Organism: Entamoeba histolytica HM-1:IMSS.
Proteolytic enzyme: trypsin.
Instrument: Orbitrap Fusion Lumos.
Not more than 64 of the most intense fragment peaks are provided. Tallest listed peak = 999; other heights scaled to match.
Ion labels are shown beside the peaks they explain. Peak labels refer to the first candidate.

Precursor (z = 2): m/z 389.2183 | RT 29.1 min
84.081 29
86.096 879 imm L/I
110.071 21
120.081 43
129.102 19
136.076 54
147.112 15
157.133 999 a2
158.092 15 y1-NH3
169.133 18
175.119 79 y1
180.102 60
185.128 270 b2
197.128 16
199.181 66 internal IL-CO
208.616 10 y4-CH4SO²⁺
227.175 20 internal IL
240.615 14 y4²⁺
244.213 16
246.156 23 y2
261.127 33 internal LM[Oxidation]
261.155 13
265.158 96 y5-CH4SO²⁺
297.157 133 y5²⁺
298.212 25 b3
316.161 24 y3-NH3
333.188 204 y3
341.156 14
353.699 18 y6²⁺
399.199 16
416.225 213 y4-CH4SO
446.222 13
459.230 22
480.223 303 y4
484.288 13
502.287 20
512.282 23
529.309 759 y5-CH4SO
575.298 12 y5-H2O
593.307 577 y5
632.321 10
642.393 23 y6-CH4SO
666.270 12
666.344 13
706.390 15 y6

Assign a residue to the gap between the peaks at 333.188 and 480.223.
The difference is 147.035, which corresponds to methionine (M) with oxidation, residue mass 147.035.

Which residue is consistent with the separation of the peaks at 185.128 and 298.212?
The distance between the peaks is 113.084, which fits the residue mass of leucine or isoleucine (L/I), 113.084.

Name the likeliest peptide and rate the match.
#1 AILM[Oxidation]SAR - 99%

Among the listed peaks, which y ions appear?
y1, y2, y3, y4, y5 and y6.

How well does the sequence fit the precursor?
With a calculated m/z of 389.2180, the error comes to +0.8 ppm.

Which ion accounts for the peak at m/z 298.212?
The signal at m/z 298.212 is annotated b3: the first 3 residues (AIL), charge 1+.

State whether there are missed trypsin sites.
None present.